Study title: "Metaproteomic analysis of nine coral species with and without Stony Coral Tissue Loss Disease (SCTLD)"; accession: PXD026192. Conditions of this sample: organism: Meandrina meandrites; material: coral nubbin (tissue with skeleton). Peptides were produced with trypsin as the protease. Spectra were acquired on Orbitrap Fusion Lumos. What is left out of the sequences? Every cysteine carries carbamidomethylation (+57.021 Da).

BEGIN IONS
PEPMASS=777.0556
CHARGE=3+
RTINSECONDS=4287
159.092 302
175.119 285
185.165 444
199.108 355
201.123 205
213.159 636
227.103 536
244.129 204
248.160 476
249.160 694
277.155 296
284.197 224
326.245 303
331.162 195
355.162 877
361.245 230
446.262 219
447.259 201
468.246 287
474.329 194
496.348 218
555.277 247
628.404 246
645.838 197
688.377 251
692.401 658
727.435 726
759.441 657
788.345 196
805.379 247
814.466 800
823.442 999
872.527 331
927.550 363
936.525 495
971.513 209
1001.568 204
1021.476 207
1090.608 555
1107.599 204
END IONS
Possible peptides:
1) YLGNEEVFSPEQIMAM[+15.9949]LLTK (prob. 0.90)
Elemental formula: C104H165N23O33S2
Intensity explained: 47%
Bond coverage: 9 of 19
Observed mass: 2328.145 Da
Order taken from the database: Y1-L2, G3-V7, F8-S9, P10-Q12, A15-M16, T19-K20
Identified fragments:
y2	248.160
y3	361.245
y4	474.329
y6	692.401
y7	823.442
y8	936.525
y11++	645.838
b2	277.155
b7	805.379
y6-CH4SO	628.404
y7-CH4SO	759.441
y8-CH4SO	872.527
b7-NH3	788.345
a2	249.160
internal-PEQ	355.162
internal-PEQI	468.246